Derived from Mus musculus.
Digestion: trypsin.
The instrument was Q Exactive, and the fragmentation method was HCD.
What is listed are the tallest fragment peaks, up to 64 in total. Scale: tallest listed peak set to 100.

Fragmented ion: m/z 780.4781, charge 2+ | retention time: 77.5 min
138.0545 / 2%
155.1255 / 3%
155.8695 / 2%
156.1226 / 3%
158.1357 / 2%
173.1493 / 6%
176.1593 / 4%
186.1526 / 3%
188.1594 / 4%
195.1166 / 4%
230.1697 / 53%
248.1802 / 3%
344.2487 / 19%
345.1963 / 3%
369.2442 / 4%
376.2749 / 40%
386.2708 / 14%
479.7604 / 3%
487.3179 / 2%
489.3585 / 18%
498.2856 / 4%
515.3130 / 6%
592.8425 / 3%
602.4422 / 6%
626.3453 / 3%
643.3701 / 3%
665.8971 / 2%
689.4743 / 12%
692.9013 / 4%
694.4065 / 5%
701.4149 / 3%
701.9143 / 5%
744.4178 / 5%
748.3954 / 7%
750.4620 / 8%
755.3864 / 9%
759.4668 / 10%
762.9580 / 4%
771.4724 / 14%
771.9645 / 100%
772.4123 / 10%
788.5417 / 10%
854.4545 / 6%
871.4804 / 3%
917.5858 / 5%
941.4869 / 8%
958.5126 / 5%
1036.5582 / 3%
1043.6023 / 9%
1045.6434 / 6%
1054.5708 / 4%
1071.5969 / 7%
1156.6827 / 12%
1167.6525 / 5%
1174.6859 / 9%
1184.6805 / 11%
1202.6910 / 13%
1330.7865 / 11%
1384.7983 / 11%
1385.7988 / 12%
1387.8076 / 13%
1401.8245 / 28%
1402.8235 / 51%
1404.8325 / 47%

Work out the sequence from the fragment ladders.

The uncharged mass of the precursor at m/z 780.4781 (2+) is 1558.942 Da.

y series, C-terminal end first, starting from the mass of water plus a proton (19.018):
y1 376.2749: +357.2571 = K(+229.16)
y2 489.3585: +113.0836 = L/I
y3 602.4422: +113.0837 = L/I
y4 689.4743: +87.0321 = S
y5 788.5417: +99.0674 = V
y6 917.5858: +129.0441 = E
y7 1045.6434: +128.0576 = Q
y8 1174.6859: +129.0425 = E
The whole peptide (MH+) lies 385.26 above the last y ion, matching R with the terminal +229.16

In the b series, reading runs from the N-terminus and begins at a proton (1.007):
b1 386.2708: +385.2635 = R with the terminal +229.16
b2 515.3130: +129.0422 = E
b3 643.3701: +128.0571 = Q
b4 772.4123: +129.0422 = E
b5 871.4804: +99.0681 = V
b6 958.5126: +87.0322 = S
b7 1071.5969: +113.0843 = L/I
b8 1184.6805: +113.0836 = L/I
Between the last b ion and the whole peptide (MH+ - H2O): 357.26 = K(+229.16)

With a calculated mass of 1558.945 Da, (tmt)-REQEVSILK(tmt) is the matched peptide. Note that the steps do not separate L from I.

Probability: 0.99
Identified fragments:
- 230.1697: cleaved tag
- 376.2749: y(1)
- 386.2708: b(1)
- 479.7604: b(6) 2+
- 487.3179: a(2)
- 489.3585: y(2)
- 498.2856: b(2)-NH3
- 515.3130: b(2)
- 592.8425: b(8) 2+
- 602.4422: y(3)
- 626.3453: b(3)-NH3
- 643.3701: b(3)
- 689.4743: y(4)
- 744.4178: a(4)
- 755.3864: b(4)-NH3
- 771.4724: precursor-H2O 2+
- 771.9645: precursor-NH3 2+
- 772.4123: b(4)
- 788.5417: y(5)
- 854.4545: b(5)-NH3
- 871.4804: b(5)
- 917.5858: y(6)
- 941.4869: b(6)-NH3
- 958.5126: b(6)
- 1043.6023: a(7)
- 1045.6434: y(7)
- 1054.5708: b(7)-NH3
- 1071.5969: b(7)
- 1156.6827: y(8)-H2O
- 1167.6525: b(8)-NH3
- 1174.6859: y(8)
- 1184.6805: b(8)